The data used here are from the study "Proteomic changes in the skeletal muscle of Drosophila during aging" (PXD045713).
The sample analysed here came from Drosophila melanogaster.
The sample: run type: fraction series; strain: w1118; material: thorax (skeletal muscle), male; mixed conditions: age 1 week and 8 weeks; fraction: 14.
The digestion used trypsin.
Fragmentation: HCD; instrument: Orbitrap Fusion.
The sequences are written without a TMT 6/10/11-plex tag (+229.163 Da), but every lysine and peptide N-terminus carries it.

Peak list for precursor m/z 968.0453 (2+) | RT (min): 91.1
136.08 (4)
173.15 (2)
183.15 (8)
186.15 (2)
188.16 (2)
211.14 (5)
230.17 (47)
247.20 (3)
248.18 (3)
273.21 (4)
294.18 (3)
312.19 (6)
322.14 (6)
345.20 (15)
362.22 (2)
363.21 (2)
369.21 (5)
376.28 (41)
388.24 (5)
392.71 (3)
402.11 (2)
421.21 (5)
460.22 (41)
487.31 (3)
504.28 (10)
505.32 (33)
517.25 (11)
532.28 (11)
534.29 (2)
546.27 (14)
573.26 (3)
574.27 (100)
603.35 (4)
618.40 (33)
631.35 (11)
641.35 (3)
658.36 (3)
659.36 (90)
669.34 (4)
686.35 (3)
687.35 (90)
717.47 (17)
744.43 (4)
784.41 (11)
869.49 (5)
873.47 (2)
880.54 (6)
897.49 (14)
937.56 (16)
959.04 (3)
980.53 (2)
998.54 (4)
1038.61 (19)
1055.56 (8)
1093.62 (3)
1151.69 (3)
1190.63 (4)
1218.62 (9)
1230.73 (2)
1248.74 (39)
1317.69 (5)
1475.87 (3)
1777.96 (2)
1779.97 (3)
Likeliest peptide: DDGGIPITGYVIEK
Posterior probability: 0.99
Monoisotopic mass: 1934.0766 Da | Precursor error: -0.3 ppm | Bonds covered: 13 of 13 | From protein: Bent, isoform F (bt, D1YSG0) | Protein positions: 3322-3335 | Neutral mass: 1934.076 Da
Peak labels: 136.08 -> Y immonium, 183.15 -> int. IP-CO, 211.14 -> int. IP, 230.17 -> intact tag, 294.18 -> int. PIT-H2O, 312.19 -> int. PIT, 322.14 -> int. TGY, 345.20 -> b1, 369.21 -> int. PITG, 376.28 -> y1, 421.21 -> int. TGYV, 460.22 -> b2, 487.31 -> y2-H2O, 505.32 -> y2, 517.25 -> b3, 532.28 -> int. PITGY, 546.27 -> a4, 574.27 -> b4, 618.40 -> y3, 631.35 -> int. PITGYV, 659.36 -> a5, 669.34 -> b5-H2O, 687.35 -> b5, 717.47 -> y4, 784.41 -> b6, 869.49 -> a7, 880.54 -> y5, 897.49 -> b7, 937.56 -> y6, 959.04 -> prec-H2O^2, 980.53 -> b8-H2O, 998.54 -> b8, 1038.61 -> y7, 1055.56 -> b9, 1151.69 -> y8, 1190.63 -> a10, 1218.62 -> b10, 1230.73 -> y9-H2O, 1248.74 -> y9, 1317.69 -> b11, 1475.87 -> y12